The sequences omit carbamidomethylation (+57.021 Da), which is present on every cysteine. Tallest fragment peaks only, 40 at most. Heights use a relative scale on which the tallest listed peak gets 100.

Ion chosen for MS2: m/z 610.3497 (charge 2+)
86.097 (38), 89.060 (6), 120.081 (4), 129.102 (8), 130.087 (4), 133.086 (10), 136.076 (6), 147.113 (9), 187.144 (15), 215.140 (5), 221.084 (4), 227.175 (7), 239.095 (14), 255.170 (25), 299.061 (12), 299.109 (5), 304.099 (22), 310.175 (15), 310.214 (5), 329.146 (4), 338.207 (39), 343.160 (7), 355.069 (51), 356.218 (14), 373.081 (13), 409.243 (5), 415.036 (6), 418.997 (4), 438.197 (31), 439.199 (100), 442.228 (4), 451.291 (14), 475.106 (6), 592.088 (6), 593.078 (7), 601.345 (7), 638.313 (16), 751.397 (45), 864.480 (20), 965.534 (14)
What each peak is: 751.397 is y6 | 338.207 is b3-H2O | 86.097 is imm. L/I | 255.170 is b2 | 864.480 is y7 | 638.313 is y5 | 187.144 is LT-CO internal | 310.175 is y2 | 965.534 is y8 | 356.218 is b3 | 451.291 is b4-H2O | 147.113 is y1 | 129.102 is y1-H2O | 601.345 is precursor-H2O++ | 227.175 is a2 | 343.160 is IND internal | 136.076 is imm. Y | 215.140 is LT internal | 409.243 is y3 | 329.146 is NDV internal | 442.228 is INDV internal | 130.087 is y1-NH3
Rank 1: [Formyl]-LLTLINDVYK (prob. 85%); or something else (prob. 15%)
Theoretical neutral mass: 1218.6860 Da
Precursor error: -0.9 ppm
Matched intensity: 51%

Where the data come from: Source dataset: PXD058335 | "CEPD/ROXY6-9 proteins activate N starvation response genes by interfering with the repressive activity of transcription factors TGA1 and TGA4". Source organism: Arabidopsis thaliana. Sample conditions: strain: Col-0; material: root; treatment: biotin 150 µM, 1 h; extract: streptavidin pull-down of biotinylated proteins. The enzyme used for digestion was trypsin. For these measurements the instrument was Q Exactive HF. Charge deconvolution was applied to those fragments whose charge was readable.